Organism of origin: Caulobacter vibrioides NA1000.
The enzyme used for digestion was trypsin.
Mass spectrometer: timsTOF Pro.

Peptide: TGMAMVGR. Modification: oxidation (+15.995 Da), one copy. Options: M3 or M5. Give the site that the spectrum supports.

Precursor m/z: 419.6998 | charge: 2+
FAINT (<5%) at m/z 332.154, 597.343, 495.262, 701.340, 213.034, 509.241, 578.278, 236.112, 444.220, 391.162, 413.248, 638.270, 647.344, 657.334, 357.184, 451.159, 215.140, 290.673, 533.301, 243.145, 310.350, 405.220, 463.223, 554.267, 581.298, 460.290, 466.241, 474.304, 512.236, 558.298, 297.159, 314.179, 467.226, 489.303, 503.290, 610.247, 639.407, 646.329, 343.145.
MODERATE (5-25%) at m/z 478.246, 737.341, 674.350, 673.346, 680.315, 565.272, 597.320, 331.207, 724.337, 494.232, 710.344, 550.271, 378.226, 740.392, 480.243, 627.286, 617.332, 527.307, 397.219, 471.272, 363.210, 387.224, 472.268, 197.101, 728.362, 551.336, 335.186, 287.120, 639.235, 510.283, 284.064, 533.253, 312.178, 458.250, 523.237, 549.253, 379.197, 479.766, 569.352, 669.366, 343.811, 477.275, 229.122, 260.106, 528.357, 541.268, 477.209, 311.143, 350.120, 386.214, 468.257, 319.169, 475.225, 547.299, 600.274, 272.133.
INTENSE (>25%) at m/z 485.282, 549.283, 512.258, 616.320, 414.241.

The site turns out to be M5: TGMAM(+15.99)VGR. y4 at 478.246 and y5 at 549.283 can be explained by M5 but not by M3.

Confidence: 99%
Annotated peaks: {"331.207": "y3", "478.246": "y4", "549.283": "y5", "680.315": "y6", "737.341": "y7", "314.179": "y3-NH3", "485.282": "y5-CH4SO", "616.320": "y6-CH4SO", "332.154": "y6-NH3++", "673.346": "y7-CH4SO", "343.145": "b4-H2O"}